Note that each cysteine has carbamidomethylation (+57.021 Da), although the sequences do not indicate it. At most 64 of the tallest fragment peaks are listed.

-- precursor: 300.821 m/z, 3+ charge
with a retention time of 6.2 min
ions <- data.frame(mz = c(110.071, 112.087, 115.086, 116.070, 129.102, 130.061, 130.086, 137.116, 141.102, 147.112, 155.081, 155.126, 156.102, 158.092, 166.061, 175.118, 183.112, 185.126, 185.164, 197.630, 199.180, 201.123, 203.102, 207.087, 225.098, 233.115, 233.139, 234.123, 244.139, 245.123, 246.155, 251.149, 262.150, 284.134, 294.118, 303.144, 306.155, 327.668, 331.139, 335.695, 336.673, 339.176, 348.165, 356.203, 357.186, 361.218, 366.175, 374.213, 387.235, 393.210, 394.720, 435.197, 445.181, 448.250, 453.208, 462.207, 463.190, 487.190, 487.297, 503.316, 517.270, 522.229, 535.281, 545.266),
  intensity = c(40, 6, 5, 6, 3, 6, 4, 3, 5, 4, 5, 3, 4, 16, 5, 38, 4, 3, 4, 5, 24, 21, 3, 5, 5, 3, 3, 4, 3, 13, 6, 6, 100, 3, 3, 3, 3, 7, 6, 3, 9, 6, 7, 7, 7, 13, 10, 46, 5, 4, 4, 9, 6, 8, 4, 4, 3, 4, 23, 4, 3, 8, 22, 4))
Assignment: DIHSSVSR (99%)
Share of listed intensity explained: 58%
Bond coverage: 6 of 7
Observed mass: 899.441 Da
Labelled peaks:
* 175.118 = y(1)
* 262.150 = y(2)
* 361.218 = y(3)
* 448.250 = y(4)
* 535.281 = y(5)
* 336.673 = y(6)++
* 366.175 = b(3)
* 453.208 = b(4)
* 158.092 = y(1)-NH3
* 244.139 = y(2)-H2O
* 245.123 = y(2)-NH3
* 517.270 = y(5)-H2O
* 327.668 = y(6)-H2O++
* 348.165 = b(3)-H2O
* 435.197 = b(4)-H2O
* 522.229 = b(5)-H2O
* 201.123 = a(2)
* 207.087 = int(HS-H2O)
* 225.098 = int(HS)
* 251.149 = int(IH)
* 110.071 = Imm-H
* 112.087 = Imm-R-NH3

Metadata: The sample comes from Homo sapiens. The sample: strain: HEK293; material: cells; extract: total proteome; method: SILAC labelling; fraction: 11. Proteins were subjected to digestion with trypsin. The fragments were produced by HCD.